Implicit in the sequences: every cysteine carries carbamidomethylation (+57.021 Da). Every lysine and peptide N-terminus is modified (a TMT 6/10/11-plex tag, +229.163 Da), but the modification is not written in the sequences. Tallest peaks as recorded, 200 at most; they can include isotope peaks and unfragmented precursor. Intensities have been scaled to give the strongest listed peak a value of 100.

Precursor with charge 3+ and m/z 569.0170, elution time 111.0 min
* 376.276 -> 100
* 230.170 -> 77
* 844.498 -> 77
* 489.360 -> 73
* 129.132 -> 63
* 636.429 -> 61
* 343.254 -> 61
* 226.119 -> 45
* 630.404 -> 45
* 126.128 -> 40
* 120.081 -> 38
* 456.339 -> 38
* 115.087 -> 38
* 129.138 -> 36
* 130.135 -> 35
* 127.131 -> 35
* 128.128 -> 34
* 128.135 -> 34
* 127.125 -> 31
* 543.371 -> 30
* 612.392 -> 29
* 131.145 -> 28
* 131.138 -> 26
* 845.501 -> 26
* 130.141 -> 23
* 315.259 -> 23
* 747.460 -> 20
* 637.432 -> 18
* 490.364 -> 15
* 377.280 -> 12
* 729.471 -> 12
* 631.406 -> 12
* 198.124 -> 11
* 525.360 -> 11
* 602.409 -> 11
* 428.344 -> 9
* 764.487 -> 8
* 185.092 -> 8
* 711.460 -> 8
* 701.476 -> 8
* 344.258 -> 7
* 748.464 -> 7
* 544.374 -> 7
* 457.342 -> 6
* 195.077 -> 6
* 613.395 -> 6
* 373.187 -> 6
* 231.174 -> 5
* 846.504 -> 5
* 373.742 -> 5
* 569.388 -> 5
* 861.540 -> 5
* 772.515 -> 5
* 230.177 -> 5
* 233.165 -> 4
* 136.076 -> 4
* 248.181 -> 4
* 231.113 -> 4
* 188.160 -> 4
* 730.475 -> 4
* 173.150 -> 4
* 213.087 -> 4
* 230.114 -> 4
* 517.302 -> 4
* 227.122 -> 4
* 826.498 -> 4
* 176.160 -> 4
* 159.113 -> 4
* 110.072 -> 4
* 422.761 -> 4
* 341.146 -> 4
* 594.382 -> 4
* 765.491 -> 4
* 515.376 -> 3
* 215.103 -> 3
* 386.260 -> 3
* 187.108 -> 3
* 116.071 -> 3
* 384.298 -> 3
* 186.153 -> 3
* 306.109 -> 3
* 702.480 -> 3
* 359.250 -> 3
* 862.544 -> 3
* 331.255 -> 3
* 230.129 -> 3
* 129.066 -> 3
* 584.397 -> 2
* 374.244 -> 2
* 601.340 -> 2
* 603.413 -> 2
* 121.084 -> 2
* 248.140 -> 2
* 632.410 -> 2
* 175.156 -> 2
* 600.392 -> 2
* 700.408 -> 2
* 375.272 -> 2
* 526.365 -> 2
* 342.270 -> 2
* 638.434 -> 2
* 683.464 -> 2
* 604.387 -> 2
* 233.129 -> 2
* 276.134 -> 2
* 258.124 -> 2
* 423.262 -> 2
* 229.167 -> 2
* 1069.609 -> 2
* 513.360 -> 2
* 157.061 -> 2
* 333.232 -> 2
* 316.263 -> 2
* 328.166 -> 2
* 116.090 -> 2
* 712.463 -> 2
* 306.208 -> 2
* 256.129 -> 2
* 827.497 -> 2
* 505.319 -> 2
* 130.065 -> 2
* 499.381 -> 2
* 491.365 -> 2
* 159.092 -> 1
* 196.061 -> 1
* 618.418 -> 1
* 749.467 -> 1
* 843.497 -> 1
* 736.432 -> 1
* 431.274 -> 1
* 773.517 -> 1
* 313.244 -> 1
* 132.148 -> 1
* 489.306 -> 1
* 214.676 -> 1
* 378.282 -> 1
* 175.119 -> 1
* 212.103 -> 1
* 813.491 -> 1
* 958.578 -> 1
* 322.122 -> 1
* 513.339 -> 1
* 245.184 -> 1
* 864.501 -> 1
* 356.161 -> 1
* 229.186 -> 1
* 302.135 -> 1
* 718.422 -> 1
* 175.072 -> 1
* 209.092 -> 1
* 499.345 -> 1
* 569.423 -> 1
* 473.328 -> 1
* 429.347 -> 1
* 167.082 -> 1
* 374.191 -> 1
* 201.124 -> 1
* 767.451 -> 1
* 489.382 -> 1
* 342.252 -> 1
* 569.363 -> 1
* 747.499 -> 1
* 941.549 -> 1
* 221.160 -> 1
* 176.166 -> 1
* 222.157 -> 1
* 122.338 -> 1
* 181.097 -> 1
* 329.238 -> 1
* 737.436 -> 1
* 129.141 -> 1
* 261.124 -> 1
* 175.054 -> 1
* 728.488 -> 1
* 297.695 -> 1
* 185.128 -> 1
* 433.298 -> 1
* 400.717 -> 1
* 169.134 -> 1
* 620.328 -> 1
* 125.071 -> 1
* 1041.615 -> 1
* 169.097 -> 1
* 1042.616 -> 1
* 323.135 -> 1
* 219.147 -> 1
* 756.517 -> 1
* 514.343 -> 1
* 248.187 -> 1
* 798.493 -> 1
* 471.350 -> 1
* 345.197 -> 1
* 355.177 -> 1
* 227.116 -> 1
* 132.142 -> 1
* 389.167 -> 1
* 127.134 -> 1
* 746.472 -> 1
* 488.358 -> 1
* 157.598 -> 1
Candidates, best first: {"LISSVDPQFLK": 0.99}
PTMs: only the fixed ones; Molecular formula: C74[13C]8H135N15[15N]2O21; Calculated mass: 1704.0228 Da; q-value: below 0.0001; Organism: Homo sapiens; Precursor neutral mass: 1704.029 Da
Assigned peaks: 120.081 -> immonium F, 121.084 -> immonium F isotope, 126.128 -> tag reporter, 127.125 -> tag reporter, 127.131 -> tag reporter, 127.134 -> tag reporter, 128.128 -> tag reporter, 128.135 -> tag reporter, 129.132 -> tag reporter, 129.138 -> tag reporter, 129.141 -> tag reporter, 130.135 -> tag reporter, 130.141 -> tag reporter, 131.138 -> tag reporter, 131.145 -> tag reporter, 132.142 -> tag reporter isotope, 132.148 -> tag reporter isotope, 157.061 -> SS-H2O internal, 159.113 -> SV-CO internal, 169.097 -> SV-H2O internal, 175.072 -> SS internal, 185.092 -> DP-CO internal, 187.108 -> SV internal, 198.124 -> PQ-CO internal, 201.124 -> IS internal, 213.087 -> DP internal, 215.103 -> VD internal, 226.119 -> PQ internal, 227.122 -> PQ internal isotope, 230.170 -> tag ion, 231.174 -> tag ion isotope, 245.184 -> y_2++, 248.140 -> QF-CO internal, 276.134 -> QF internal, 302.135 -> SVD internal, 315.259 -> a_1, 316.263 -> a_1 isotope, 341.146 -> DPQ internal, 343.254 -> b_1, 344.258 -> b_1 isotope, 359.250 -> y_1-NH3, 373.187 -> PQF internal, 374.191 -> PQF internal isotope, 376.276 -> y_1, 377.280 -> y_1 isotope, 378.282 -> y_1 2nd isotope, 389.167 -> SSVD internal, 422.761 -> y_5-NH3++, 423.262 -> y_5-NH3++ isotope, 428.344 -> a_2, 429.347 -> a_2 isotope, 431.274 -> y_5++, 456.339 -> b_2, 457.342 -> b_2 isotope, 471.350 -> y_2-H2O, 489.360 -> y_2, 490.364 -> y_2 isotope, 491.365 -> y_2 2nd isotope, 515.376 -> a_3, 525.360 -> b_3-H2O, 526.365 -> b_3-H2O isotope, 543.371 -> b_3, 544.374 -> b_3 isotope, 602.409 -> a_4, 603.413 -> a_4 isotope, 612.392 -> b_4-H2O, 613.395 -> b_4-H2O isotope, 618.418 -> y_3-H2O, 630.404 -> b_4, 631.406 -> b_4 isotope, 632.410 -> b_4 2nd isotope, 636.429 -> y_3, 637.432 -> y_3 isotope, 638.434 -> y_3 2nd isotope, 701.476 -> a_5, 702.480 -> a_5 isotope, 711.460 -> b_5-H2O, 712.463 -> b_5-H2O isotope, 729.471 -> b_5, 730.475 -> b_5 isotope, 746.472 -> y_4-H2O, 747.460 -> y_4-NH3, 748.464 -> y_4-NH3 isotope, 749.467 -> y_4-NH3 2nd isotope, 764.487 -> y_4, 765.491 -> y_4 isotope, 844.498 -> b_6, 845.501 -> b_6 isotope, 846.504 -> b_6 2nd isotope, 861.540 -> y_5, 862.544 -> y_5 isotope, 941.549 -> b_7, 1041.615 -> a_8, 1042.616 -> a_8 isotope, 1069.609 -> b_8

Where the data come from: The specimen is from Homo sapiens. Conditions of this sample: run type: fraction series; material: cells; fraction: 6. Proteins were cut into peptides with trypsin. Instrument and fragmentation method: Q Exactive HF, HCD.